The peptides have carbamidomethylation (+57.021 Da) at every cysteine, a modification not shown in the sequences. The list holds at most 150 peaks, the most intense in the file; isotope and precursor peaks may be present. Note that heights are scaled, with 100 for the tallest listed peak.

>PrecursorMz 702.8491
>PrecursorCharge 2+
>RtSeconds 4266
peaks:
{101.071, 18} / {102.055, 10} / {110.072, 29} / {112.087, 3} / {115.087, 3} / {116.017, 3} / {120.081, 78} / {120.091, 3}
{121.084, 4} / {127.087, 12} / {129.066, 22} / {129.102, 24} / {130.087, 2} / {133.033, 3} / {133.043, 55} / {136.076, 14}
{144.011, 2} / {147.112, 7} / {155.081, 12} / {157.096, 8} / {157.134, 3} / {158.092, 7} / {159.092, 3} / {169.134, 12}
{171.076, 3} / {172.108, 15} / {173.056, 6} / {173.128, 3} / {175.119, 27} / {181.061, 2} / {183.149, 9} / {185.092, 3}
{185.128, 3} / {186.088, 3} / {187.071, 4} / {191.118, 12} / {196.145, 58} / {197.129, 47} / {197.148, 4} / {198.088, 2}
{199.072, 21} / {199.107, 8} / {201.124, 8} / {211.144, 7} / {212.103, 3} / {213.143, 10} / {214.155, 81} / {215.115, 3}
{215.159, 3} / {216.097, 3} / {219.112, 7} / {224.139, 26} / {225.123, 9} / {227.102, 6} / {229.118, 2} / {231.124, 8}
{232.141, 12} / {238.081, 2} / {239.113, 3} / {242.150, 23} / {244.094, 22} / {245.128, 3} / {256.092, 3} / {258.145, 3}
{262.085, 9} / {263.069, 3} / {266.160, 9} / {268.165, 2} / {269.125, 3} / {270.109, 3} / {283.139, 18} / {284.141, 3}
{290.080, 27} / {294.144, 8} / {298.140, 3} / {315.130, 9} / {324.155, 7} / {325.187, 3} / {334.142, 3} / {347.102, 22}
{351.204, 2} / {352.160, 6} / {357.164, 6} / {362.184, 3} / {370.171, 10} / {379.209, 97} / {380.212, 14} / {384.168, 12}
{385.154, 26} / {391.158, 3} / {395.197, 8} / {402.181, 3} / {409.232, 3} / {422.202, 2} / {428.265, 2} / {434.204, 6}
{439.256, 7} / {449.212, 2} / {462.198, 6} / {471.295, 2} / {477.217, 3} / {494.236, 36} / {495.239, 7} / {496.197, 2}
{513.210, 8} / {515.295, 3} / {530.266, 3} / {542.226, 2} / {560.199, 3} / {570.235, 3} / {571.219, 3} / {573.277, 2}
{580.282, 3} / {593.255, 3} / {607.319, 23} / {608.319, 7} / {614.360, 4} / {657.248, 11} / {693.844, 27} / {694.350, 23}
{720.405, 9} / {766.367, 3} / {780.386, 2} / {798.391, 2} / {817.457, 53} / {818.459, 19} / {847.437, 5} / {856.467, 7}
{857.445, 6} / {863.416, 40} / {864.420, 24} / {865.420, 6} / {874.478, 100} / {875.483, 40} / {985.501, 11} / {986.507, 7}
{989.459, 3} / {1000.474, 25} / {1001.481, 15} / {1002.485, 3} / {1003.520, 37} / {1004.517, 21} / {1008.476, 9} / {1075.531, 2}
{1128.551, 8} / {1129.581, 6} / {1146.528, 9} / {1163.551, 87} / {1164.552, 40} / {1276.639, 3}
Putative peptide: QICEGPLLDFGR
Certainty: high, 99%
Share of listed intensity explained: 63%
Source protein: Uncharacterized protein (DPMN_103552, A0A9D4HEH7)
Precursor neutral mass: 1403.684 Da
Order taken from the database: none
Fragment assignments: 101.071 (a1), 102.055 (imm. E), 112.087 (imm. R-NH3), 120.081 (imm. F), 121.084 (imm. F M+1), 127.087 (int. GP-CO), 133.043 (imm. C(cam)), 155.081 (int. GP), 158.092 (y1-NH3), 175.119 (y1), 183.149 (int. PL-CO), 187.071 (int. EG), 201.124 (int. LD-CO), 211.144 (int. PL), 214.155 (a2), 215.115 (y2-NH3), 215.159 (a2 M+1), 224.139 (b2-H2O), 225.123 (b2-NH3), 229.118 (int. LD), 232.141 (y2), 242.150 (b2), 262.085 (int. CE-CO), 268.165 (int. GPL), 290.080 (int. CE), 347.102 (int. CEG), 362.184 (y3-NH3), 379.209 (y3), 380.212 (y3 M+1), 384.168 (b3-H2O), 385.154 (b3-NH3), 402.181 (b3), 409.232 (y7++), 439.256 (int. PLLD), 494.236 (y4), 495.239 (y4 M+1), 513.210 (b4-H2O), 570.235 (b5-H2O), 571.219 (b5-NH3), 573.277 (y10-H2O++), 607.319 (y5), 608.319 (y5 M+1), 693.844 (parent-H2O++), 694.350 (parent-H2O++ M+1), 720.405 (y6), 817.457 (y7), 818.459 (y7 M+1), 856.467 (y8-H2O), 857.445 (y8-NH3), 874.478 (y8), 875.483 (y8 M+1), 985.501 (y9-H2O), 986.507 (y9-H2O M+1), 1003.520 (y9), 1004.517 (y9 M+1), 1008.476 (b9-H2O), 1146.528 (y10-NH3), 1163.551 (y10), 1164.552 (y10 M+1), 1276.639 (y11)

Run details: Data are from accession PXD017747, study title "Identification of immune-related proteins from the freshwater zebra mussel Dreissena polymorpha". The biological material was derived from Dreissena polymorpha. The proteins were cleaved with trypsin. Note that the instrument was Q Exactive HF.